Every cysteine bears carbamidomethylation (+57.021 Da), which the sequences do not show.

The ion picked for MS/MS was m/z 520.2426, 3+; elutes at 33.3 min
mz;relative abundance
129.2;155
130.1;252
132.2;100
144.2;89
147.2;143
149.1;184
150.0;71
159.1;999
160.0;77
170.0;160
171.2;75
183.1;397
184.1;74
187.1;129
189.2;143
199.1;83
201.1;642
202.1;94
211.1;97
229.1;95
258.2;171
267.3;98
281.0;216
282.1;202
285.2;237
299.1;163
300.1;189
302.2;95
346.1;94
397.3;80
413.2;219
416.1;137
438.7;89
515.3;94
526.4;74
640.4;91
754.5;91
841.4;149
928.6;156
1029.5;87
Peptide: EVWDTSSNNLHEK
Assignment confidence: very strong, 99%
Other possibilities: none in contention
Formula: C66H99N19O25 | Precursor mass error: +0.0 ppm | Intensity explained: 53% | Backbone bonds with an ion: 9 of 12 | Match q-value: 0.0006
Labelled peaks:
y1	147.2
y3	413.2
y4	526.4
y5	640.4
y6	754.5
y7	841.4
y8	928.6
y9	1029.5
y9++	515.3
b2	229.1
y1-H2O	129.2
y1-NH3	130.1
y2-H2O	258.2
b2-H2O	211.1
b3-H2O	397.3
a2	201.1
W immonium	159.1

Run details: The biological material was derived from Flavobacterium sp. 316. Cultures in Minimal A medium (glucose) with 1.4 mM or 50 µM KH2PO4, harvested mid-exponential (~18 h); tryptic peptides, nanoLC reversed phase C18 (PepMap), Orbitrap Fusion, HCD with ion trap MS2, label-free quantification (MaxQuant). The sample: strain: DSM2064 (UW101); treatment: phosphate deplete; dose: 50 µM KH2PO4; medium: Minimal A medium with glucose. Enzyme: trypsin. Acquired on Orbitrap Fusion ETD. Fragments were measured at unit resolution, so match them within 0.5 m/z.